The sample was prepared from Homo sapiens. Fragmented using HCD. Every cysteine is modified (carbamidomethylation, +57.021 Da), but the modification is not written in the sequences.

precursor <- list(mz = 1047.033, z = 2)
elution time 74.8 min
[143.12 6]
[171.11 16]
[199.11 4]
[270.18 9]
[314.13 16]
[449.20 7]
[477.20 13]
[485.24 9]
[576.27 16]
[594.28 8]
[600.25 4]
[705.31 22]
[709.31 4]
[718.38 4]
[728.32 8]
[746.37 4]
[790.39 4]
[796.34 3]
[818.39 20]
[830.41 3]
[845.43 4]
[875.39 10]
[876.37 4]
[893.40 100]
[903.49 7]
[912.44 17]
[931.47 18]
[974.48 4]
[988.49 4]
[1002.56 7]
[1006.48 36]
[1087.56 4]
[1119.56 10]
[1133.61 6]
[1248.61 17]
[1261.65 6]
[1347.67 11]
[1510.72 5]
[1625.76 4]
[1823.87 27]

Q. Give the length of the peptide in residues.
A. Peptide length = 19 residues.

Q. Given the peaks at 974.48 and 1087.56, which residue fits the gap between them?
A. They sit 113.08 apart, and that matches leucine or isoleucine (L/I) (residue mass 113.08).

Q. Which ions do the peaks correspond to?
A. [(594.28, "y5"), (709.31, "y6"), (796.34, "y7"), (893.40, "y8"), (1006.48, "y9"), (1119.56, "y10"), (1248.61, "y11"), (1347.67, "y12"), (1510.72, "y13"), (1625.76, "y14"), (1823.87, "y16"), (912.44, "y16^2+"), (171.11, "b2"), (270.18, "b3"), (746.37, "b7"), (845.43, "b8"), (974.48, "b9"), (1087.56, "b10"), (875.39, "y8-H2O"), (876.37, "y8-NH3"), (143.12, "a2"), (199.11, "int PT"), (314.13, "int PTD"), (477.20, "int PTDY"), (576.27, "int PTDYV"), (705.31, "int PTDYVE")]

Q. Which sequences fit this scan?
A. GLVPTDYVEILPSDGKDQF
Match confidence: fairly high, 90%

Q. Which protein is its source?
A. Sorting nexin-9 (SNX9, Q9Y5X1), residues 50 to 68.

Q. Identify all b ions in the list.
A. b2, b3, b7, b8, b9 and b10.